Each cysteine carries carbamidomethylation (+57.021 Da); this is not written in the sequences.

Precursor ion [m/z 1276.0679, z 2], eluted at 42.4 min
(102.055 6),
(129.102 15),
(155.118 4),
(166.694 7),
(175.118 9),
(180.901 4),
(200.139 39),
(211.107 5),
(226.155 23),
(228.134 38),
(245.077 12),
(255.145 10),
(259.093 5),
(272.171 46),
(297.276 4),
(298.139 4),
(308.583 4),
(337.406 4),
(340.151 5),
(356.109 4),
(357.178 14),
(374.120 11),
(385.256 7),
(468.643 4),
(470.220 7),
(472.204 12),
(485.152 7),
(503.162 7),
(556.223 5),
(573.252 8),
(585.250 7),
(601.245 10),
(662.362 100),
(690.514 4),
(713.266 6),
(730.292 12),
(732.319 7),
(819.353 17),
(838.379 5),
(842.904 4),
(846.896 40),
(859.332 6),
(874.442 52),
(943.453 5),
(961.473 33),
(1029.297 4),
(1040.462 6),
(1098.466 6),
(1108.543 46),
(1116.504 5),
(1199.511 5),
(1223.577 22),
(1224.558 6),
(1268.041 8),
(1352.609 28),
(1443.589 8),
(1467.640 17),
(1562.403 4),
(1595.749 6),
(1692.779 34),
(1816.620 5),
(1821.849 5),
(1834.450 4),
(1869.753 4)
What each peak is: y1+ +R (175.118); y2+ +P (272.171); y3+ +I (385.256); y6+ +GGY (662.362); y8+ +PD (874.442); y9+ +S (961.473); y10+ +F (1108.543); y11+ +D (1223.577); y12+ +E (1352.609); y13+ +D (1467.640); y14+ +K (1595.749); y15+ +P (1692.779); y15++ (846.896); y16+ +E (1821.849); y18++ +EE (1040.462); b2+ +NL (228.134); b3+ +E (357.178); b4+ +D (472.204); b5+ +E (601.245); b6+ +E (730.292); b7+ +E (859.332); b10+ +PKD (1199.511); b12+ +ED (1443.589); y2-NH3+ (255.145); y9-H2O+ (943.453); y15-NH3++ (838.379); b2-NH3+ (211.107); b3-NH3+ (340.151); b6-NH3+ (713.266); a2+ (200.139); a5+ (573.252); int(PK) (226.155); int(ED) (245.077); int(EE) (259.093); int(EDE-H2O) (356.109); int(EDE) (374.120); int(EDEE) (503.162); int(PKDED) (585.250); int(PKDEDF) (732.319); imm E (102.055)
Putative peptide: NLEDEEEPKDEDFSPDGGYIPR [99%]
Chemical formula: C109H159N27O44
Calculated monoisotopic mass: 2550.1034 Da
Bonds covered: 17 of 21
From protein: Thioredoxin domain-containing protein 12 (TXNDC12, O95881)
Protein positions: 93-114
Species: Homo sapiens

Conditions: The sample analysed here came from Homo sapiens. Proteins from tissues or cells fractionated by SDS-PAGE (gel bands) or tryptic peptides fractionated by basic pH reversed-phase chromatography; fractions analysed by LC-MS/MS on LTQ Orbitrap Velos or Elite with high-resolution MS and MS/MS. Acquired with HCD fragmentation.